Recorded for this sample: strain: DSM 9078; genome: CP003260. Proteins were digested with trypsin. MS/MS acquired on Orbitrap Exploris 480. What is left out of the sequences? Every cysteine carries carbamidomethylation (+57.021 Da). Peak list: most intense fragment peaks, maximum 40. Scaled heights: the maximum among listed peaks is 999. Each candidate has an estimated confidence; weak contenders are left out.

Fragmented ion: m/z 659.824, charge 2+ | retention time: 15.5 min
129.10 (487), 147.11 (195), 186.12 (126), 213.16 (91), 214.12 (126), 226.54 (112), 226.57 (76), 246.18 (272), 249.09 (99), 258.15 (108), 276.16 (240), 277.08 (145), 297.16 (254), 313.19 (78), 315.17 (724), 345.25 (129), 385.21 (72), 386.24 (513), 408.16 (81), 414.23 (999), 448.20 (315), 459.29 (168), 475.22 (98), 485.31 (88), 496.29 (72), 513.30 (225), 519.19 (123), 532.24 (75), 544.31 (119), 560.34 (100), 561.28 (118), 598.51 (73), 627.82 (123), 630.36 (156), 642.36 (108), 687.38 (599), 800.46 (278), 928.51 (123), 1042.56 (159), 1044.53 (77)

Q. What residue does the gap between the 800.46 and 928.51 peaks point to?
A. It works out to 128.05, which fits glutamine (Q) (residue mass 128.06).

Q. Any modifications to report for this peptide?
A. Yes. On the peptide: oxidation on M1.

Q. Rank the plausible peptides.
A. M[Oxidation]ENQLGPTERK (0.98)

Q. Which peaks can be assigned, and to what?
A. y1-H2O at 129.10; y1 at 147.11; a2 at 249.09; b2 at 277.08; b4 at 519.19; prec-CH4SO 2+ at 627.82; y5 at 630.36; y6 at 687.38; y7 at 800.46; y8 at 928.51; y9 at 1042.56

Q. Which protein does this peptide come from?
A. Manganese transport regulator (Ferpe_0372, H9UAG9), residues 1 to 11.